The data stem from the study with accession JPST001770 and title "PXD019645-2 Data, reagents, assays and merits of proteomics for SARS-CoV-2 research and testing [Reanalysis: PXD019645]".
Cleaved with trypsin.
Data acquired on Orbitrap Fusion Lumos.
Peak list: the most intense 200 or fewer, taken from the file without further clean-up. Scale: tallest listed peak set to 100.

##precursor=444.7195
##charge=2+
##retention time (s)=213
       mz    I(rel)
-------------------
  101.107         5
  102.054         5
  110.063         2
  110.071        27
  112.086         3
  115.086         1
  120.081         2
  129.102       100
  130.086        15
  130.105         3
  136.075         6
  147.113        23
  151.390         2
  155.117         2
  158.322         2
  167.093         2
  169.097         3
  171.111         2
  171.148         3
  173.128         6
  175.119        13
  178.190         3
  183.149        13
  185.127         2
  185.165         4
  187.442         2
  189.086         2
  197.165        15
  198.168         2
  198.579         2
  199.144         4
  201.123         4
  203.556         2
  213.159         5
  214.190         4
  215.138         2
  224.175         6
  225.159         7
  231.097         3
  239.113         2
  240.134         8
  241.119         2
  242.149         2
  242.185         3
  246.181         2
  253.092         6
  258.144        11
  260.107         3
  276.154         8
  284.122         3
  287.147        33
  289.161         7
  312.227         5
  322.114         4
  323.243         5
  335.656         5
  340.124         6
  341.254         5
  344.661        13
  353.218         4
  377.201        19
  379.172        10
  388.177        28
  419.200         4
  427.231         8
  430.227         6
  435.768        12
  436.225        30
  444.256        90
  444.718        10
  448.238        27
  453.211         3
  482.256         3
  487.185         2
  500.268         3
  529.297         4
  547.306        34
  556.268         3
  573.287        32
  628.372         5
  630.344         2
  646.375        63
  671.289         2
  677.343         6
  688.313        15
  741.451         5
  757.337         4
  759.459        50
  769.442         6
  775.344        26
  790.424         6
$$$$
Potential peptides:
  LSDHFNR, 0.99
PTMs: none; Molecular formula: C38H57N13O12; Theoretical neutral mass: 887.4250 Da; Error: -0.6 ppm; Matched intensity: 30%; Bond coverage: 6 of 6
Annotated peaks:
m/z 110.071: imm(H)
m/z 112.086: imm(R-NH3)
m/z 120.081: imm(F)
m/z 173.128: a2
m/z 175.119: y1
m/z 201.123: b2
m/z 287.147: y4++
m/z 289.161: y2
m/z 322.114: SDH-H2O internal
m/z 335.656: y5-H2O++
m/z 340.124: SDH internal
m/z 344.661: y5++
m/z 379.172: y6-H2O++
m/z 388.177: y6++
m/z 419.200: y3-NH3
m/z 436.225: y3
m/z 444.718: precursor++
m/z 453.211: b4
m/z 573.287: y4
m/z 671.289: y5-NH3
m/z 688.313: y5
m/z 757.337: y6-H2O
m/z 775.344: y6